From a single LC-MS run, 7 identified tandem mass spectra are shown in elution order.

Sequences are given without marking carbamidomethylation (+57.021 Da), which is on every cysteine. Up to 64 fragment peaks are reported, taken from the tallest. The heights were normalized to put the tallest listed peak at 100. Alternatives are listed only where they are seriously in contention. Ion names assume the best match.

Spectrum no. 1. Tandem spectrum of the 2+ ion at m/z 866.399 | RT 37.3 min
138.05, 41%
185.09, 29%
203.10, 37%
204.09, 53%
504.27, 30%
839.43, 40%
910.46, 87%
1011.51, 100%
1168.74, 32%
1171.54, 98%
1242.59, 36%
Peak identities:
  504.27 y_5
  839.43 y_8
  910.46 y_9
  1011.51 y_10
  1171.54 y_11
  1242.59 y_12
  203.10 b_2
  185.09 b_2-H2O
Peptide: TTTDAACTASFTGAQTK (highly likely, 90%)
Modified residues: only the fixed ones; Calculated monoisotopic mass: 1730.7781 Da; Explained intensity: 78%; Cleavages seen: 7 of 16; Order not fixed by the main ion series: T3-A5, S10-T12, G13-K17

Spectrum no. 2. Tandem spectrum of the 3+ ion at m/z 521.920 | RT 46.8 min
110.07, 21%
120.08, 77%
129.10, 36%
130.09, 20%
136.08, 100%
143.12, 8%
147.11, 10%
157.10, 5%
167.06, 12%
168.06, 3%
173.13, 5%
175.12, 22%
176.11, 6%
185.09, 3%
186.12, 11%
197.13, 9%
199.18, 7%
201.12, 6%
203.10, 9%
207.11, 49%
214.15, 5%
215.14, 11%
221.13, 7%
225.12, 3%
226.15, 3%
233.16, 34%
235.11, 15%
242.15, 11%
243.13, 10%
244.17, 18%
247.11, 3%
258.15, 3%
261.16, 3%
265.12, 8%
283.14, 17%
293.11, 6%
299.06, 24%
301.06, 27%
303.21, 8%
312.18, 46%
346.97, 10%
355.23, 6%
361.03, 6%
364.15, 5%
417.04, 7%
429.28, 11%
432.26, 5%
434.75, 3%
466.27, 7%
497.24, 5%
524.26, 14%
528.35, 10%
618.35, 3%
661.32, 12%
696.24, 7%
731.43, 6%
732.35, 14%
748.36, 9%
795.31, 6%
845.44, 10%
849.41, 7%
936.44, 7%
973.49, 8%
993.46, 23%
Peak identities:
  175.12 y_1
  303.21 y_2
  432.26 y_3
  661.32 y_5
  748.36 y_6
  849.41 y_7
  936.44 y_8
  993.46 y_9
  497.24 y_9++
  261.16 b_2
  233.16 a_2
  120.08 imm F
  136.08 imm Y
Peptide: FIYFGSTSNDEKR (almost certain, 99%)
Modified residues: none; Calculated monoisotopic mass: 1562.7365 Da; Explained intensity: 35%; Cleavages seen: 9 of 12; Order not fixed by the main ion series: F1-I2, Y3-F4, N9-D10

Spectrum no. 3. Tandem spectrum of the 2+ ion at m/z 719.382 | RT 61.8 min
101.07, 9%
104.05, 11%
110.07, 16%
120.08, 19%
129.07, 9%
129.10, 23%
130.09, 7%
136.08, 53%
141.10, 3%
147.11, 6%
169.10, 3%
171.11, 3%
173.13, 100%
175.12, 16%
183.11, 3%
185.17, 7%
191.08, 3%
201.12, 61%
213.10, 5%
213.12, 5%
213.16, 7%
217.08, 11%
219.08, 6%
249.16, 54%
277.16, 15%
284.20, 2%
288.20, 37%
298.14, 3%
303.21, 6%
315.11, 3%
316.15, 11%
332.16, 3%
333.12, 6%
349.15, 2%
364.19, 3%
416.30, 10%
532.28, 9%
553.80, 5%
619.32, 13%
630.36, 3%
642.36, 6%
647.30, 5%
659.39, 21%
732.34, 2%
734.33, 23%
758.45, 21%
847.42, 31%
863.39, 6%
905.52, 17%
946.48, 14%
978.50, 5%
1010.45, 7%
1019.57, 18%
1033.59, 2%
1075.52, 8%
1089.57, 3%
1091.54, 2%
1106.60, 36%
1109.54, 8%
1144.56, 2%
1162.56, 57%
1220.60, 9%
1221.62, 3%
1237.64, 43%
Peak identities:
  147.11 y_1
  303.21 y_2
  416.30 y_3
  659.39 y_5
  758.45 y_6
  905.52 y_7
  1019.57 y_8
  1106.60 y_9
  553.80 y_9++
  1237.64 y_10
  619.32 y_10++
  201.12 b_2
  332.16 b_3
  129.10 y_1-H2O
  130.09 y_1-NH3
  642.36 y_5-NH3
  1089.57 y_9-NH3
  1220.60 y_10-NH3
  183.11 b_2-H2O
  173.13 a_2
  191.08 int MS-CO
  219.08 int MS
  315.11 int MSN-H2O
  333.12 int MSN
  349.15 int SNF
  104.05 imm M
  120.08 imm F
Peptide: TVMSNFVNELRK (almost certain, 99%)
Modified residues: none; Calculated monoisotopic mass: 1436.7446 Da; Explained intensity: 50%; Cleavages seen: 9 of 11; Order not fixed by the main ion series: T1-V2, N8-E9

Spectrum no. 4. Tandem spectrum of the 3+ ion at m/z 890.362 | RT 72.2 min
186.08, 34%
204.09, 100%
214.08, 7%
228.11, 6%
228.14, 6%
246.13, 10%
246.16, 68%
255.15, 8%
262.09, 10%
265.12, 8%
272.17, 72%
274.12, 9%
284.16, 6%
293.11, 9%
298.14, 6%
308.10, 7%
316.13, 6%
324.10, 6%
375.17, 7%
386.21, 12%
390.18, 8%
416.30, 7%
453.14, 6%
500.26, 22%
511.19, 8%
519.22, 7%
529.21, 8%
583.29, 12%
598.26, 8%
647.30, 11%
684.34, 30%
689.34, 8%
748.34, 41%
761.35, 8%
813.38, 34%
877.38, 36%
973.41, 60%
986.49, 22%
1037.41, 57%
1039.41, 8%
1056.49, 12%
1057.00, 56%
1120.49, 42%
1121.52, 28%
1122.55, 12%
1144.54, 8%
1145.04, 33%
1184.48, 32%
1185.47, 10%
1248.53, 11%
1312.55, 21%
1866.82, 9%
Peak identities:
  272.17 y_2
  386.21 y_3
  500.26 y_4
  647.30 y_5
  748.34 y_6
  877.38 y_7
  1037.41 y_8
  519.22 y_8++
  1184.48 y_9
  1312.55 y_10
  255.15 y_2-NH3
  583.29 y_5-CH4SO
  684.34 y_6-CH4SO
  813.38 y_7-CH4SO
  973.41 y_8-CH4SO
  1120.49 y_9-CH4SO
  214.08 b_3-H2O
  529.21 b_5-H2O
  375.17 int LTC
  453.14 int CYE
Peptide: GSSWEGSLTCYEQFCETM(+15.99)NNPR (highly likely, 90%)
Modified residues: oxidation on M18; Calculated monoisotopic mass: 2668.0628 Da; Explained intensity: 49%; Cleavages seen: 9 of 21; Order not fixed by the main ion series: G1-E12, P21-R22

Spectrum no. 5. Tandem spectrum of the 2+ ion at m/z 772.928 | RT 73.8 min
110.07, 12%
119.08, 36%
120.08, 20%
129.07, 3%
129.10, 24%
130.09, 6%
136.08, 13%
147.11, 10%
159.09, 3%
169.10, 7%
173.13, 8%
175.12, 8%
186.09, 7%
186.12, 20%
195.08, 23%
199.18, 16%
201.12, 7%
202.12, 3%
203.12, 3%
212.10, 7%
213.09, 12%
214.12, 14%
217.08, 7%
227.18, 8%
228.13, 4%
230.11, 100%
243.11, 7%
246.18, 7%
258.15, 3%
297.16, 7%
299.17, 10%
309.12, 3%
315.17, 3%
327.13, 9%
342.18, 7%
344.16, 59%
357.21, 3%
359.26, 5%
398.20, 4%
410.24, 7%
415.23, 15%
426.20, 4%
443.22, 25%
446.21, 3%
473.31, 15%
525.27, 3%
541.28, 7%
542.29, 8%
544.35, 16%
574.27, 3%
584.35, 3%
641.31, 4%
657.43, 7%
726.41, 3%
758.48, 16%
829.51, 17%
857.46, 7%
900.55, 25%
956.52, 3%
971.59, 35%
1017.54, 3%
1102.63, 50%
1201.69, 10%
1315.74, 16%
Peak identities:
  147.11 y_1
  246.18 y_2
  359.26 y_3
  473.31 y_4
  544.35 y_5
  657.43 y_6
  758.48 y_7
  829.51 y_8
  900.55 y_9
  971.59 y_10
  1102.63 y_11
  1201.69 y_12
  1315.74 y_13
  230.11 b_2
  344.16 b_3
  443.22 b_4
  574.27 b_5
  129.10 y_1-H2O
  130.09 y_1-NH3
  212.10 b_2-H2O
  213.09 b_2-NH3
  327.13 b_3-NH3
  426.20 b_4-NH3
  202.12 a_2
  415.23 a_4
  186.09 int AN
  186.12 int NV-CO
  214.12 int NV
  228.13 int NI
  243.11 int QN
  299.17 int IAN
  315.17 int AAAT
  342.18 int QNV
  357.21 int AATI
Peptide: TQNVMAAATIANIVK (almost certain, 99%)
Modified residues: none; Calculated monoisotopic mass: 1543.8392 Da; Explained intensity: 70%; Cleavages seen: 13 of 14; Order not fixed by the main ion series: T1-Q2

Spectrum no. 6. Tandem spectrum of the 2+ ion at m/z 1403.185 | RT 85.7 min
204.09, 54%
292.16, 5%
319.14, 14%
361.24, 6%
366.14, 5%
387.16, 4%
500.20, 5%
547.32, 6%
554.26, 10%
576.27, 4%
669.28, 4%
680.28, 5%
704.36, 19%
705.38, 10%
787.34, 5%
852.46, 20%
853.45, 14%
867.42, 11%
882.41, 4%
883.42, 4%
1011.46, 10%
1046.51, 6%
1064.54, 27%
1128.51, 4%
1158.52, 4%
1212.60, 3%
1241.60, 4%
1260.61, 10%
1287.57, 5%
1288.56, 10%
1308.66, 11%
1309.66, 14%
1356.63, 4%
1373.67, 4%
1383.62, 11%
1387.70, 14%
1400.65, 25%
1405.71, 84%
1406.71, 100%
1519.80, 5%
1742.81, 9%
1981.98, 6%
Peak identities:
  361.24 y_3
  547.32 y_4
  852.46 y_7
  1064.54 y_9
  1308.66 y_11
  1405.71 y_12
  387.16 b_4
  882.41 b_8
  1011.46 b_9
  1158.52 b_10
  1287.57 b_11
  1400.65 b_12
  1387.70 y_12-H2O
  680.28 b_6-NH3
  1383.62 b_12-NH3
  292.16 int YK
  319.14 int NGF
  554.26 int PPFPD
  883.42 b_8 13C
  1309.66 y_11 13C
  1406.71 y_12 13C
Peptide: SQNGFYKGEFELPPFPDFGTWTIK (highly likely, 90%)
Modified residues: none; Calculated monoisotopic mass: 2804.3486 Da; Explained intensity: 66%; Cleavages seen: 11 of 23; Order not fixed by the main ion series: S1-G4, F5-G8, P14-F15, P16-D17, F18-T20, T22-K24

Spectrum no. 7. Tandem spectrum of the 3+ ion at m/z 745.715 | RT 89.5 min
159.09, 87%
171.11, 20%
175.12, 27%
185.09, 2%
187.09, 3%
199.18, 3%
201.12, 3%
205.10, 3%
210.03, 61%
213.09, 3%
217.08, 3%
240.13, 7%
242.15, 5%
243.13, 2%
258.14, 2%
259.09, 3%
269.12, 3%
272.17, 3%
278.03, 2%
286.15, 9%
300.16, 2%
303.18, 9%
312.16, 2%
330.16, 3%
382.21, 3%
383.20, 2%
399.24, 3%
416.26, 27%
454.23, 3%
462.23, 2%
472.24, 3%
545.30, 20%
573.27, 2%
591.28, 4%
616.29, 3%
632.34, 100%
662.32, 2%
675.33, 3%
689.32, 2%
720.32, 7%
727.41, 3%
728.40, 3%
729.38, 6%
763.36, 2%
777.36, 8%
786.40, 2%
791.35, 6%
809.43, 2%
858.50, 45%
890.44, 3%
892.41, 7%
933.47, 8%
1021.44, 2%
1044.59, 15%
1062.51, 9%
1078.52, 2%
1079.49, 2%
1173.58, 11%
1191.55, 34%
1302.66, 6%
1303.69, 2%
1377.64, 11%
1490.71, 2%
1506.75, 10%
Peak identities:
  175.12 y_1
  303.18 y_2
  416.26 y_3
  545.30 y_4
  632.34 y_5
  858.50 y_7
  1044.59 y_8
  1302.66 y_10
  1506.75 y_12
  171.11 b_2
  300.16 b_3
  472.24 b_5
  729.38 b_7
  786.40 b_8
  933.47 b_9
  1062.51 b_10
  1191.55 b_11
  1377.64 b_12
  689.32 b_12++
  1490.71 b_13
  286.15 y_2-NH3
  399.24 y_3-NH3
  727.41 y_6-H2O
  728.40 y_6-NH3
  383.20 b_4-H2O
  454.23 b_5-H2O
  201.12 int LS
  205.10 int GF
  217.08 int SE
  240.13 int EK-H2O
  242.15 int LQ
  243.13 int LE
  258.14 int EK
  259.09 int EE
  462.23 int EKGF
  159.09 imm W
Peptide: GLETAEKGFEEWLLSELQR (almost certain, 99%)
Modified residues: none; Calculated monoisotopic mass: 2234.1219 Da; Explained intensity: 76%; Cleavages seen: 15 of 18; Order not fixed by the main ion series: G1-L2, T4-A5, E6-K7

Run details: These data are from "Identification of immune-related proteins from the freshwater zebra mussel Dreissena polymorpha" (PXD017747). Organism of origin: Dreissena polymorpha. Proteins were cut into peptides with trypsin. What were the spectra measured on? Q Exactive HF.